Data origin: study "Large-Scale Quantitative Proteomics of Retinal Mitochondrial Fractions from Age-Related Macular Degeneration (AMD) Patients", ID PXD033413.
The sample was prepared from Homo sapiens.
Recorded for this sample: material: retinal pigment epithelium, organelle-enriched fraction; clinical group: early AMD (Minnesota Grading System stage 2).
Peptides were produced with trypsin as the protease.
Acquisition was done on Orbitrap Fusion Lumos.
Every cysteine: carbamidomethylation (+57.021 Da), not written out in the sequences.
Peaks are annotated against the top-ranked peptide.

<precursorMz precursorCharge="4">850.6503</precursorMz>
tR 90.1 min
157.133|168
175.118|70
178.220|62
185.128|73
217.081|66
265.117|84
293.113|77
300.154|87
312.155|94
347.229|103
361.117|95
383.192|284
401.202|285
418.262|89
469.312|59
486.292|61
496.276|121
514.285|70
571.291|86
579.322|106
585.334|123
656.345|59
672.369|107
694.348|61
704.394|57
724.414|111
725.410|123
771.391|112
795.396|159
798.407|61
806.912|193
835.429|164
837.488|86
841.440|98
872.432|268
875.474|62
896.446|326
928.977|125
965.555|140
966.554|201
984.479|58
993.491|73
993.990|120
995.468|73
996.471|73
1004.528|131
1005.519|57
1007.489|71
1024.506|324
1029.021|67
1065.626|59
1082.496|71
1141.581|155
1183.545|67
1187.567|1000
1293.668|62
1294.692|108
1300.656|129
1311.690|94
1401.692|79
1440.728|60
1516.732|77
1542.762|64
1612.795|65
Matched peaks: {"347.229": "y3 +SLK", "418.262": "y4 +A", "875.474": "y8", "1004.528": "y9 +E", "1141.581": "y10 +H", "571.291": "y10²⁺", "1311.690": "y12 +GL", "656.345": "y12²⁺", "1440.728": "y13 +E", "771.391": "y14²⁺ +T", "1612.795": "y15 +A", "806.912": "y15²⁺", "872.432": "y16²⁺ +M", "928.977": "y17²⁺ +I", "993.491": "y18²⁺ +E", "1029.021": "y19²⁺ +A", "585.334": "b5", "672.369": "b6 +S", "835.429": "b7 +Y", "995.468": "b8 +C", "1082.496": "b9 +S", "1183.545": "b10 +T", "1293.668": "y12-H2O", "798.407": "y15-NH3²⁺", "984.479": "y18-H2O²⁺", "300.154": "int. EGL", "361.117": "int. CAE", "401.202": "int. TEGL", "993.990": "y18²⁺ isotope", "996.471": "b8 isotope"}
First choice: KSQQLSYCSTCAEIMATEGLHENETLASLK
Conf.: 0.99
Not ruled out: -
Modified residues: only the fixed ones
Molecular formula: C141H231N39O52S3
Precursor error: -2.1 ppm
Explained intensity: 40%
Cleavages seen: 19 of 29
Source protein: Guanine nucleotide-binding protein subunit beta-5 (GNB5, O14775)
Location: 29-58
Neutral mass: 3398.572 Da
Order taken from the database: K1-L5, G19-L20, N23-L26, S28-K30